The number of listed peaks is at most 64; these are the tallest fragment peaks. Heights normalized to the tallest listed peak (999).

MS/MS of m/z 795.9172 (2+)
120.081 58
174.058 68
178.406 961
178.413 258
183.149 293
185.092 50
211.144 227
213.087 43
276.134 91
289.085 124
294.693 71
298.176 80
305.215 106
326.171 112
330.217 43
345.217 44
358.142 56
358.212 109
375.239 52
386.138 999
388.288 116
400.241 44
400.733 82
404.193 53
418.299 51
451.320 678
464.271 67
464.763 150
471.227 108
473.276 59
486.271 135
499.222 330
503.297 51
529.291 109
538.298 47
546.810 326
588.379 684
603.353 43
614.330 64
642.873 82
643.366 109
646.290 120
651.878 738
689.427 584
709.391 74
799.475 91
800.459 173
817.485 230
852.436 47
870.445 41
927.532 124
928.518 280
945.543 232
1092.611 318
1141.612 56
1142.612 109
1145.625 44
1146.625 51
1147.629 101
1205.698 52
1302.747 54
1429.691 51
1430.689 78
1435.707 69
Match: [Acetyl]-MDPLFQQTHK[TMTpro]
Certainty: secure
Formula: C65[13C]7H112N16[15N]2O20S; Calculated monoisotopic mass: 1589.8197 Da; Precursor error: +0.1 ppm; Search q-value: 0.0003; From protein: Golgi SNAP receptor complex member 2 (GOSR2, O14653); Precursor neutral mass: 1589.820 Da; Order not fixed by the main ion series: none
Assignments: [(386.138, "b3"), (651.878, "y8^2"), (588.379, "y2"), (451.320, "y1"), (689.427, "y3"), (499.222, "b4"), (546.810, "y6^2"), (1092.611, "y6"), (183.149, "internal-PL-CO"), (928.518, "y5-NH3"), (945.543, "y5"), (817.485, "y4"), (211.144, "internal-PL"), (800.459, "y4-NH3"), (464.763, "y5-NH3^2"), (486.271, "internal-PLFQ"), (289.085, "b2"), (927.532, "y5-H2O"), (646.290, "b5"), (326.171, "internal-DPL"), (643.366, "y8-NH3^2"), (358.212, "internal-PLF"), (471.227, "a4"), (305.215, "intact tag"), (799.475, "y4-H2O"), (276.134, "internal-FQ"), (642.873, "y8-H2O^2"), (709.391, "y9^2"), (174.058, "b1"), (464.271, "y5-H2O^2"), (614.330, "internal-PLFQQ"), (473.276, "y5^2"), (120.081, "immonium F"), (358.142, "a3"), (1302.747, "y8"), (404.193, "internal-FQQ"), (1205.698, "y7"), (185.092, "internal-DP-CO"), (538.298, "y6-NH3^2"), (213.087, "internal-DP"), (603.353, "y7^2")]

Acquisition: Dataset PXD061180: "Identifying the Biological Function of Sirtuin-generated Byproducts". Origin (species): Homo sapiens. Experimental condition: strain: HCT116; material: cell lysate; extract: soluble fraction after 48-58 °C heat gradient; multiplexed treatments: water control, O-acetyl-ADP-ribose, ADP-ribose, nicotinamide, NAD, AMP (1 mM each). The peptides come from proteins digested with trypsin. The spectra come from Orbitrap Fusion Lumos, and fragmentation was by HCD.